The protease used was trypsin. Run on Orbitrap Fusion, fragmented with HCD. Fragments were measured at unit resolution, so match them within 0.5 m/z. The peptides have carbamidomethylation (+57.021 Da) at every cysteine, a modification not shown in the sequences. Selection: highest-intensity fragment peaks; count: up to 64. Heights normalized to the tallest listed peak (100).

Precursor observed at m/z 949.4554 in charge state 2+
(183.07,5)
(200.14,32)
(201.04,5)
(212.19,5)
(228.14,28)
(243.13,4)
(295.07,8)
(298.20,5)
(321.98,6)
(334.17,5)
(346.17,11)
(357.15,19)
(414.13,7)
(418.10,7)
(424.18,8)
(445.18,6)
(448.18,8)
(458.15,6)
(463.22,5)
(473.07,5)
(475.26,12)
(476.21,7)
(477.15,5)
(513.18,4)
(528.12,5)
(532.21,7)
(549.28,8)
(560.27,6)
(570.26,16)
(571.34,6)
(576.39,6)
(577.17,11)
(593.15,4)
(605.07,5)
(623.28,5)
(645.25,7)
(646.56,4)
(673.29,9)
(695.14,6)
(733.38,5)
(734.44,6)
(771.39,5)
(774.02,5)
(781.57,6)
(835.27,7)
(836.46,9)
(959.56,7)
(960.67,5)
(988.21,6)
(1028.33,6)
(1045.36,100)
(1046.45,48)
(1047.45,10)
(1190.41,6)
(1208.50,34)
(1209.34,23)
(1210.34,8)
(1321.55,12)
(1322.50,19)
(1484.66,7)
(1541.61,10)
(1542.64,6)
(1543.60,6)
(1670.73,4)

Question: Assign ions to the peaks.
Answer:
m/z 570.26: y4
m/z 733.38: y5
m/z 1045.36: y8
m/z 1208.50: y9
m/z 1321.55: y10
m/z 1484.66: y11
m/z 1541.61: y12
m/z 771.39: y12^2+
m/z 1670.73: y13
m/z 228.14: b2
m/z 357.15: b3
m/z 414.13: b4
m/z 577.17: b5
m/z 1028.33: y8-NH3
m/z 1190.41: y9-H2O
m/z 560.27: b5-NH3
m/z 673.29: b6-NH3
m/z 835.27: b7-H2O
m/z 200.14: a2
m/z 549.28: a5
m/z 571.34: y4 isotope
m/z 1046.45: y8 isotope
m/z 1209.34: y9 isotope
m/z 1542.64: y12 isotope

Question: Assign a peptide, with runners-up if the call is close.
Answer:
* NLEGYLYPNTYFFEK	firm

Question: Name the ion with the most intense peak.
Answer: m/z 1045.36 = y8; the last 8 residues (PNTYFFEK), charge 1+.

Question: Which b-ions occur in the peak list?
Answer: b2, b3, b4 and b5.